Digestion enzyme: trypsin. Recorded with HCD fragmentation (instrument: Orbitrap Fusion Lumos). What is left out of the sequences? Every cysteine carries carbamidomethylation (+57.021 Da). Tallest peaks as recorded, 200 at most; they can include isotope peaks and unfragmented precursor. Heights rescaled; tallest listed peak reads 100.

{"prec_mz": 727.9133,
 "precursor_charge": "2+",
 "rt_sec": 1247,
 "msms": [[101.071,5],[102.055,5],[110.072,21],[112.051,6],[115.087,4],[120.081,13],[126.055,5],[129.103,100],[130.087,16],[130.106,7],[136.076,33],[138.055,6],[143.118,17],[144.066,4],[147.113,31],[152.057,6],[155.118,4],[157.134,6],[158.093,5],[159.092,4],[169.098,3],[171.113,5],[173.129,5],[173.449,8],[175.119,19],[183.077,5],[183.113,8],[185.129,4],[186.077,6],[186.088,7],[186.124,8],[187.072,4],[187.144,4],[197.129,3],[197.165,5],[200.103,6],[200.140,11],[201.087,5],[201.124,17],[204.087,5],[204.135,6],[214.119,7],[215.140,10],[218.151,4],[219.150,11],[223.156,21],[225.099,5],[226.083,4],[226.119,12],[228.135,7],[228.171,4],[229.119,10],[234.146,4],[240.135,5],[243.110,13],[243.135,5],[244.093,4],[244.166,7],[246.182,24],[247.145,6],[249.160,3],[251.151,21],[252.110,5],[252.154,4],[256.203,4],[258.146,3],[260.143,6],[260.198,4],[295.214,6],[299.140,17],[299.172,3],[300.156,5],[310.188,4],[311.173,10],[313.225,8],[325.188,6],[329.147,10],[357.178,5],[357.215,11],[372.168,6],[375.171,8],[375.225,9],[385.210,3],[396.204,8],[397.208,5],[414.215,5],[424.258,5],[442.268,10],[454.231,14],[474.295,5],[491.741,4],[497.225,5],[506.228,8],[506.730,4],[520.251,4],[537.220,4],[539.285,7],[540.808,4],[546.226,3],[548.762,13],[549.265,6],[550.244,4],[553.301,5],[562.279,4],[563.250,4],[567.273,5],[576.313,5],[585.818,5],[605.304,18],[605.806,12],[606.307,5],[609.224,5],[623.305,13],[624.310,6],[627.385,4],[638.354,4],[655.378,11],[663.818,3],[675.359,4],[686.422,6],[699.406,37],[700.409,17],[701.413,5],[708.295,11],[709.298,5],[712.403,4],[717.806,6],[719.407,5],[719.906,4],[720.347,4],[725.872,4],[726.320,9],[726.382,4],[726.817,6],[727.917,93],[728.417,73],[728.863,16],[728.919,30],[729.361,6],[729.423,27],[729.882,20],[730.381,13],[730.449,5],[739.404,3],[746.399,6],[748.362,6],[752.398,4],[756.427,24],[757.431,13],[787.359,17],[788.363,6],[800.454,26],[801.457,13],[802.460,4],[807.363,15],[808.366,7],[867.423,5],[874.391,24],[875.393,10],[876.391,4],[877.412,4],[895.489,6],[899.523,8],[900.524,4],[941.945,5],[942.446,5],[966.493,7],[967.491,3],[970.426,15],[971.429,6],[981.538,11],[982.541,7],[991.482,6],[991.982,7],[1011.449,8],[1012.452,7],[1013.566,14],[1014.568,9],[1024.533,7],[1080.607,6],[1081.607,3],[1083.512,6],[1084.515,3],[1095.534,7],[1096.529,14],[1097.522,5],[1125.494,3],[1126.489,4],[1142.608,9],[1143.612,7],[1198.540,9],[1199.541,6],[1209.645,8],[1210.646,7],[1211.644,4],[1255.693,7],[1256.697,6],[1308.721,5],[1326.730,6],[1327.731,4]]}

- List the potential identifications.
  KALENVTPQVEVK
Chance of being right: 99%

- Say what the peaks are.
  immonium Q (101.071); immonium E (102.055); y1-H2O (129.103); y1-NH3 (130.087); y1-H2O iso1 (130.106); y1 (147.113); b2-NH3 (183.113); b2 (200.140); y2-H2O (228.171); y2 (246.182); b3-H2O (295.214); b3 (313.225); int(PQV) (325.188); int(LEN) (357.178); y3-H2O (357.215); y3 (375.225); b4-H2O (424.258); b4 (442.268); int(PQVE) (454.231); y4 (474.295); b5-NH3 (539.285); b10++ (540.808); int(PQVEV) (553.301); a6 (627.385); b6-NH3 (638.354); b6 (655.378); y6 (699.406); y6 iso1 (700.409); y6 iso2 (701.413); parent-NH3++ (719.407); parent-NH3++ iso1 (719.906); parent++ (727.917); parent++ iso1 (728.417); parent++ iso2 (728.919); parent++ iso3 (729.423); b7-NH3 (739.404); b7 (756.427); b7 iso1 (757.431); y7 (800.454); y7 iso1 (801.457); y7 iso2 (802.460); y8 (899.523); y8 iso1 (900.524); b9 (981.538); b9 iso1 (982.541); y9 (1013.566); y9 iso1 (1014.568); b10 (1080.607); b10 iso1 (1081.607); y10 (1142.608); y10 iso1 (1143.612); b11 (1209.645); b11 iso1 (1210.646); b11 iso2 (1211.644); y11 (1255.693); y11 iso1 (1256.697); b12 (1308.721); y12 (1326.730); y12 iso1 (1327.731)

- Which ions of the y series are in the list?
  y1, y2, y3, y4, y6, y7, y8, y9, y10, y11 and y12.

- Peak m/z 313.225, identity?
  That's b3 at m/z 313.225, in other words the first 3 residues (KAL), charge 1+.

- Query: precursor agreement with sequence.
  The theoretical m/z is 727.9143, which gives an error of -1.4 ppm.